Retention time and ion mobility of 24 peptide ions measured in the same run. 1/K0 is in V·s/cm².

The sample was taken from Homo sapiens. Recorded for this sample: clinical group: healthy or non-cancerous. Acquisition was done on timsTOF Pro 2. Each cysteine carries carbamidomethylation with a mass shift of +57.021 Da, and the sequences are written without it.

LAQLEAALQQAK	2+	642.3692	42.8	0.941
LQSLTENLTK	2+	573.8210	29.3	0.891
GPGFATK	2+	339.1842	6.0	0.698
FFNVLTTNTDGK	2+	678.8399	50.5	0.962
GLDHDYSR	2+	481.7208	5.9	0.823
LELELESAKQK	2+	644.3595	45.5	0.948
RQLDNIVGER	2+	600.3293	17.1	0.925
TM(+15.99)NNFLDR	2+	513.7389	21.9	0.862
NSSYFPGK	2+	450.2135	17.5	0.798
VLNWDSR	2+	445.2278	23.4	0.834
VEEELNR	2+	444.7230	7.1	0.793
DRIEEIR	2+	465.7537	10.0	0.827
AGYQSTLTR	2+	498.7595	13.1	0.842
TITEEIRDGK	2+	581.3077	10.5	0.896
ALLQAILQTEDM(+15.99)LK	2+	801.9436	75.4	1.111
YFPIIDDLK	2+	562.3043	67.5	0.899
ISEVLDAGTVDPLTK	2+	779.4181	52.0	1.043
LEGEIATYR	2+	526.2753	22.0	0.861
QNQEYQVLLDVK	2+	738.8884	52.0	1.010
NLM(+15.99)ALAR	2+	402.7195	16.4	0.767
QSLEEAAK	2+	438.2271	6.2	0.814
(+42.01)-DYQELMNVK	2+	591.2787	57.3	0.921
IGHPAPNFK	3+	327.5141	9.9	0.720
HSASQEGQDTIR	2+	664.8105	4.8	0.920